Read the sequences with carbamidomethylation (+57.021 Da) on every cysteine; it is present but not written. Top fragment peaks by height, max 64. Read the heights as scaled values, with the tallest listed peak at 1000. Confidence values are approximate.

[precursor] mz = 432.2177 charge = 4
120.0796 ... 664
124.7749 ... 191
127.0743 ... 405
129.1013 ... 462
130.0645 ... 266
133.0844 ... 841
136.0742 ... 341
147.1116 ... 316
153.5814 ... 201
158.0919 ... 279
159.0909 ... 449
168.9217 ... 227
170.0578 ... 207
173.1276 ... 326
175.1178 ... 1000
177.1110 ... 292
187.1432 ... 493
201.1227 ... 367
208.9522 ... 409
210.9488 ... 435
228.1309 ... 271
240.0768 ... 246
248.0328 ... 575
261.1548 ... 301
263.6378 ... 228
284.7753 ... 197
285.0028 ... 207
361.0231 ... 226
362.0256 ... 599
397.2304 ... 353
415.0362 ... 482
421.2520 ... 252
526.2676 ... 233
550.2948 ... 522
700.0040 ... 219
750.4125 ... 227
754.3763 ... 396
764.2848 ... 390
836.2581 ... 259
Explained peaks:
- F immonium, 120.0796
- y1-17, 158.0919
- y1, 175.1178
- y3, 421.2520
- y4, 550.2948
- y6, 750.4125
- b7, 764.2848
Best match: NDHPANDIVTVEFVR
Assignment confidence: 90%
Could also be: none
Modifications: none
Precursor mass error: -3.8 ppm
Bond coverage: 5 of 14
Precursor neutral mass: 1724.842 Da
Order not fixed by the main ion series: N1-D7, I8-V9, T10-V11, F13-V14

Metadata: Sample species: Nitrospira moscoviensis. The sample: run type: fraction series; strain: M-1; genome: NZ_CP011801.1; material: cells; medium: NOB mineral salts medium with nitrite; setting: membrane bioreactor, steady state; extract: soluble protein fraction, high pH reversed-phase fractionated; fraction: high pH fraction 4. Proteolysis: trypsin. MS instrument: Q Exactive.